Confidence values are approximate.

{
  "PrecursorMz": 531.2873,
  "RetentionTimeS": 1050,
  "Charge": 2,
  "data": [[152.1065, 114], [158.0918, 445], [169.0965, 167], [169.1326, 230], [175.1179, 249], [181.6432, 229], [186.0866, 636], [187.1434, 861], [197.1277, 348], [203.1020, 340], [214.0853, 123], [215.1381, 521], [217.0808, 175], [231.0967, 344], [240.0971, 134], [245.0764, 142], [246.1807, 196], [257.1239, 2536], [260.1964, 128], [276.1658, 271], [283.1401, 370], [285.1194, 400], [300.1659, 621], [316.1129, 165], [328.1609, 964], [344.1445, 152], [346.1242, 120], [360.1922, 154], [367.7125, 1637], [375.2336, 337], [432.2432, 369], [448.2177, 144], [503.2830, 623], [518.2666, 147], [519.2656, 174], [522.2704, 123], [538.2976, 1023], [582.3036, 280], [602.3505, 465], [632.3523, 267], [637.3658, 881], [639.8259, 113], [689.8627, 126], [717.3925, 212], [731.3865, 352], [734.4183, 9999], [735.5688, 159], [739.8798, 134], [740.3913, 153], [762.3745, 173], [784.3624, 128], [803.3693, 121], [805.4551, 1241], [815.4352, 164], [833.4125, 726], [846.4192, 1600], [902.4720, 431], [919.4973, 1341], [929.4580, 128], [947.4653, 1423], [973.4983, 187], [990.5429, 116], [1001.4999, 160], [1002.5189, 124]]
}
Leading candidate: AANAPVYVTR
Posterior probability: 0.99
Also possible: -
PTMs: none
Formula: C47H76N14O14
Monoisotopic mass: 1060.5665 Da
Intensity explained: 66%
Bonds covered: 9 of 9
Residues whose order the peaks leave open: none
Ions assigned: y1-NH3 at 158.0918 | internal AP at 169.0965 | internal PV-CO at 169.1326 | y1 at 175.1179 | internal AN at 186.0866 | internal PV at 197.1277 | b3-NH3 at 240.0971 | b3 at 257.1239 | y2 at 276.1658 | internal NAP at 283.1401 | a4 at 300.1659 | b4 at 328.1609 | internal PVY at 360.1922 | y6 2+ at 367.7125 | y3 at 375.2336 | y4 at 538.2976 | y5 at 637.3658 | y6-NH3 at 717.3925 | y6 at 734.4183 | y7 at 805.4551 | y8-NH3 at 902.4720 | y8 at 919.4973 | y9 at 990.5429

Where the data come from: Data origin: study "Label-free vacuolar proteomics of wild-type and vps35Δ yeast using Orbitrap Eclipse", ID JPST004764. Species of origin: Saccharomyces cerevisiae. Sample conditions: strain: BY4741; material: isolated vacuoles; genotype: wild type; time: stationary phase. Protein digestion was performed with trypsin. MS instrument: Orbitrap Eclipse | fragmentation: HCD.